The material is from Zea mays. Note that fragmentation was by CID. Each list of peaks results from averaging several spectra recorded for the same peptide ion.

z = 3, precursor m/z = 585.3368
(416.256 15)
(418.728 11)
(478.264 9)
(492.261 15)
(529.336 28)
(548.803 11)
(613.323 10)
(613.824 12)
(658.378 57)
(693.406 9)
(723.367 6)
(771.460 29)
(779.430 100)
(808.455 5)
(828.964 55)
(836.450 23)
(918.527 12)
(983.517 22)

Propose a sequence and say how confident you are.
#1 PVGDRPTLFLEIIQR: firm, 99%

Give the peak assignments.
  416.256 y3
  418.728 b8 2+
  492.261 b9 2+
  529.336 y4
  548.803 b10 2+
  613.323 b11 2+
  613.824 b11 2+ 13C
  658.378 y5
  693.406 y11 2+
  723.367 b7
  771.460 y6
  779.430 y13 2+
  808.455 a8
  828.964 y14 2+
  836.450 b8
  918.527 y7
  983.517 b9

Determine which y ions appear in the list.
y3, y4, y5, y6, y7, y11, y13 and y14.

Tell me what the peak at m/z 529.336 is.
The ion observed at m/z 529.336 is y4. It represents the last 4 residues (IIQR), charge 1+.

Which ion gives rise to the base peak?
m/z 779.430 is labelled y13 2+, which refers to the last 13 residues (GDRPTLFLEIIQR), charge 2+.